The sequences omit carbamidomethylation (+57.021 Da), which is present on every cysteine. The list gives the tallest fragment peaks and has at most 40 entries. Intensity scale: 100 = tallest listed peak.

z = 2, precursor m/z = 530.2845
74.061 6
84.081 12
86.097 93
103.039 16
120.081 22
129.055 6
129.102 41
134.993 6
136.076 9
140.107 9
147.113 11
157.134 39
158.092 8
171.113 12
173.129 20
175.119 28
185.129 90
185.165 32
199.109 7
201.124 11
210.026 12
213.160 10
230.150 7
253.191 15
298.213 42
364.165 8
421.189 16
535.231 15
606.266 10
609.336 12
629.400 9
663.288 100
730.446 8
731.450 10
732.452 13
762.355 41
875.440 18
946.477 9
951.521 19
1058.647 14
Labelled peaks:
ion	m/z
y1	147.113
y3	364.165
y4	421.189
y5	535.231
y6	606.266
y7	663.288
y8	762.355
y9	875.440
y10	946.477
b2	185.129
b3	298.213
y1-H2O	129.102
a2	157.134
internal LV-CO	185.165
internal LV	213.160
K-NH3 immonium	84.081
L/I immonium	86.097
Leading candidate: IALVGANGCGK (0.99)
Elemental formula: C44H78N14O14S; Theoretical neutral mass: 1058.5543 Da; Explained intensity: 68%; Bond coverage: 9 of 10; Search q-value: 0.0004

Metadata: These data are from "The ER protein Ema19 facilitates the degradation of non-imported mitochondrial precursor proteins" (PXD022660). Organisms in this study: Chlamydomonas reinhardtii and Saccharomyces cerevisiae. Conditions of this sample: material: cell lysate; medium: full medium with 2% glucose; extract: GFP-Trap co-immunoprecipitation, on-bead tryptic digest. Protease used: trypsin. The spectra were recorded on Q Exactive HF. Note that fragments of known charge are reported as if singly charged.